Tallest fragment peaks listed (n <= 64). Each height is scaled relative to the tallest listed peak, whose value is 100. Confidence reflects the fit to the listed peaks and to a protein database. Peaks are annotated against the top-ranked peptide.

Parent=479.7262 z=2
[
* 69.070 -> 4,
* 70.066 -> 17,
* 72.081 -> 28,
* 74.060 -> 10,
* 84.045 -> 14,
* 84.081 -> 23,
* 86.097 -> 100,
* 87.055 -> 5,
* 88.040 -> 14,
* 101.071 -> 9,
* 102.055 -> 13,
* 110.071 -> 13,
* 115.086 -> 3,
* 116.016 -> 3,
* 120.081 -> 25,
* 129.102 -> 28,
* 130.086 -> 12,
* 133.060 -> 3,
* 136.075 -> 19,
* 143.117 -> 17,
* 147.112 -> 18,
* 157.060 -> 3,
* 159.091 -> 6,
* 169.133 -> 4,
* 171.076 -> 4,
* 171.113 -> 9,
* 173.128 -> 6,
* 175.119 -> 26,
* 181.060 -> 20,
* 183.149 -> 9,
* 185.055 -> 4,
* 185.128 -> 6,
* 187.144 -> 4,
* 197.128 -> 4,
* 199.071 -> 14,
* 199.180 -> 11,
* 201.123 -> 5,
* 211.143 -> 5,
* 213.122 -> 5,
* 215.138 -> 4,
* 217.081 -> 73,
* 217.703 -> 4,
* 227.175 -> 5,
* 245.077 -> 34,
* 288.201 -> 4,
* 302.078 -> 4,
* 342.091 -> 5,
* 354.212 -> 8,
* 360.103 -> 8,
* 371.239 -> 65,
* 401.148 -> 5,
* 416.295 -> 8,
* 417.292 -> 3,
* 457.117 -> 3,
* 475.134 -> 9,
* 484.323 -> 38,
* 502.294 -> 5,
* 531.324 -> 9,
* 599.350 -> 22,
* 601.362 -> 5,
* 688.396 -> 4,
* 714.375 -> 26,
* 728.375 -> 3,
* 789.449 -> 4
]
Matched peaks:
y1: 175.119
y3: 371.239
y4: 484.323
y5: 599.350
y6: 714.375
b2: 245.077
b3: 360.103
b4: 475.134
y3-NH3: 354.212
b3-H2O: 342.091
b4-H2O: 457.117
a1: 88.040
a2: 217.081
internal PV-CO: 169.133
internal IP-CO: 183.149
internal PV: 197.128
internal IP: 211.143
imm(P): 70.066
imm(V): 72.081
imm(E-H2O): 84.045
imm(L/I): 86.097
imm(E): 102.055
Peptide candidates:
1) DEDDIPVR [0.98]
PTMs: none | Calculated monoisotopic mass: 957.4403 Da | Mass error: -2.6 ppm | Matched intensity: 59% | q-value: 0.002 | Neutral mass: 957.438 Da | Cleavage: one end was not made by the enzyme | Order not fixed by the main ion series: D1-E2, P6-V7

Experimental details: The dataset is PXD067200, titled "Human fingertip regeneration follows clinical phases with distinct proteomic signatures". Organism: Homo sapiens. Sample conditions: material: wound fluid; clinical group: fingertip amputation wound; treatment: silicone finger cap. Proteolytic enzyme: trypsin. The measurements were made on Q Exactive HF.